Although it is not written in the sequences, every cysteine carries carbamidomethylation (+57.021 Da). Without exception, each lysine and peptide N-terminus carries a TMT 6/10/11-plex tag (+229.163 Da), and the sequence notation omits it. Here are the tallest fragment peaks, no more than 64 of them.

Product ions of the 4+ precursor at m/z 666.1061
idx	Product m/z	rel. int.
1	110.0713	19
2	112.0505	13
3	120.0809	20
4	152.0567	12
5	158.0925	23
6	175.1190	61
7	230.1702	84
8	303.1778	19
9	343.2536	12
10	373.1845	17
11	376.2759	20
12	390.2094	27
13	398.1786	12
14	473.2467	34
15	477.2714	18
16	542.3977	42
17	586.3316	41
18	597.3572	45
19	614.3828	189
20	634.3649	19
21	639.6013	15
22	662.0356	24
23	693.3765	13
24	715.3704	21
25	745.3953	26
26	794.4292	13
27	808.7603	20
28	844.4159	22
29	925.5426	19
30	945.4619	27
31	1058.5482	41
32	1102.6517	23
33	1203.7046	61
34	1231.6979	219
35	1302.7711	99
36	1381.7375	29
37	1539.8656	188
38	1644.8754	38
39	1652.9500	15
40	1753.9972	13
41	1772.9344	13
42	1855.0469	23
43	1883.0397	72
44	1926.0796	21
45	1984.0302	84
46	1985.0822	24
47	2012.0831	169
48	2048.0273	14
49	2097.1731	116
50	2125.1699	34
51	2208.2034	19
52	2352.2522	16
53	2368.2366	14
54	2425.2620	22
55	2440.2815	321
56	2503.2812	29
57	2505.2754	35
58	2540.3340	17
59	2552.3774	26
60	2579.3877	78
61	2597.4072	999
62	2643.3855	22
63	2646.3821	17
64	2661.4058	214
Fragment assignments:
y1: 175.1190
y3: 303.1778
y4: 390.2094
y17: 2048.0273
b1: 343.2536
b3: 614.3828
b6++: 477.2714
b10: 1539.8656
b11: 1652.9500
b12: 1753.9972
b13: 1883.0397
b14: 2012.0831
b15: 2125.1699
y1-NH3: 158.0925
y4-NH3: 373.1845
y5-CH4SO: 473.2467
y6-CH4SO: 586.3316
y7-CH4SO: 715.3704
y8-CH4SO: 844.4159
y9-CH4SO: 945.4619
y10-CH4SO: 1058.5482
y14-CH4SO: 1644.8754
y15-CH4SO: 1772.9344
y17-CH4SO: 1984.0302
b3-NH3: 597.3572
b16-CH4SO: 2208.2034
b18-CH4SO: 2352.2522
a13: 1855.0469
a15: 2097.1731
prec: 2661.4058
cleaved tag: 230.1702
Match: IRDPNQGGKDITEEIM(ox)SGAR [high]
Mods: oxidation on M16 | Elemental formula: C105[13C]8H191N31[15N]2O38S | Matched intensity: 42% | From protein: Eukaryotic translation initiation factor 4 gamma 1 (EIF4G1, Q04637) | Location: 182-201 | Species: Homo sapiens

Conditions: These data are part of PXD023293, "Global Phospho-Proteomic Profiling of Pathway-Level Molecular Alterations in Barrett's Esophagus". Sample source (organism): Homo sapiens. Recorded for this sample: material: esophageal biopsy; multiplexed: Barrett's esophagus, paired adjacent normal and non-Barrett's control biopsies. Digest: trypsin. Instrument used: Q Exactive HF-X. Fragments with a clear isotope pattern were recalculated as singly charged ions.